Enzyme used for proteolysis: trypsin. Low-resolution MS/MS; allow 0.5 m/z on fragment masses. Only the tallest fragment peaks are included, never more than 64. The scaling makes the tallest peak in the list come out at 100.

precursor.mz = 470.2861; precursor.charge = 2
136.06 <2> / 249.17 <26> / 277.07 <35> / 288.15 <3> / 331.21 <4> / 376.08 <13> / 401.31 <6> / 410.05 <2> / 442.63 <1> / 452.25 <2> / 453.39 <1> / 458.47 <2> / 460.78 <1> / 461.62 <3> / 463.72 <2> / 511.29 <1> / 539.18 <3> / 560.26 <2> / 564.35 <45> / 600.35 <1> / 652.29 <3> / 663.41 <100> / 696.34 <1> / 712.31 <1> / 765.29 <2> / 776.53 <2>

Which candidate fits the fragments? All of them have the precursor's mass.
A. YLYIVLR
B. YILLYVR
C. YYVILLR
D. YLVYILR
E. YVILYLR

It's D: YLVYILR. Matched b and y ion counts: 6 for A, 4 for B, 6 for C, 10 for D and 6 for E.

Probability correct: 99%
Peak assignments: a2 at 249.17, b2 at 277.07, y2 at 288.15, b3 at 376.08, y3 at 401.31, b4 at 539.18, y4 at 564.35, b5 at 652.29, y5 at 663.41, b6 at 765.29